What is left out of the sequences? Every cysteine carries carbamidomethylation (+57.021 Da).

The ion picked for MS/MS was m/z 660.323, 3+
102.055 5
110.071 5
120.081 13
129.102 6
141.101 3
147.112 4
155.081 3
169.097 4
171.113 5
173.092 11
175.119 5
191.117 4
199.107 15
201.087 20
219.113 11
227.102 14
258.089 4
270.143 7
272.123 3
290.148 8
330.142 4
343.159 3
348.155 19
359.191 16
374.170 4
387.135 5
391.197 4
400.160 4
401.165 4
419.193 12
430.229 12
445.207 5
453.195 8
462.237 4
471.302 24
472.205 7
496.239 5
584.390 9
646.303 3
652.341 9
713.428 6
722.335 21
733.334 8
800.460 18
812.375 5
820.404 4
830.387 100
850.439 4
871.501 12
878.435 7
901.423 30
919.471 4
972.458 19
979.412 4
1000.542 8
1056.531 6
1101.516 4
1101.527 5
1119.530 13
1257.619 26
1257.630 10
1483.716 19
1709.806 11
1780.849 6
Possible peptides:
  TPAPEPEPCEASELPAKR (prob. 99%)
Modified residues: only the fixed ones
Elemental formula: C84H135N23O30S
Calculated monoisotopic mass: 1977.9466 Da
Explained intensity: 31%
Cleavages seen: 11 of 17
Order taken from the database: T1-P2, P4-E5, P6-E7, P8-C9, P15-K17
Fragment annotation: {"102.055": "immonium E", "171.113": "a2", "175.119": "y1", "199.107": "b2", "270.143": "b3", "387.135": "internal EPC", "453.195": "internal PEPE", "471.302": "y4", "496.239": "b5", "584.390": "y5", "713.428": "y6", "722.335": "b7", "800.460": "y7", "871.501": "y8", "979.412": "b9", "1000.542": "y9", "1257.630": "y11", "1483.716": "y13", "1709.806": "y15", "1780.849": "y16"}

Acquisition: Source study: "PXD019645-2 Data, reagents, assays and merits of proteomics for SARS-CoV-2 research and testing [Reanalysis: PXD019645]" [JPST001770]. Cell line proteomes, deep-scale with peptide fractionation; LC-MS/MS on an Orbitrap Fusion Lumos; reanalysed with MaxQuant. Protease: trypsin. Source instrument: Orbitrap Fusion Lumos.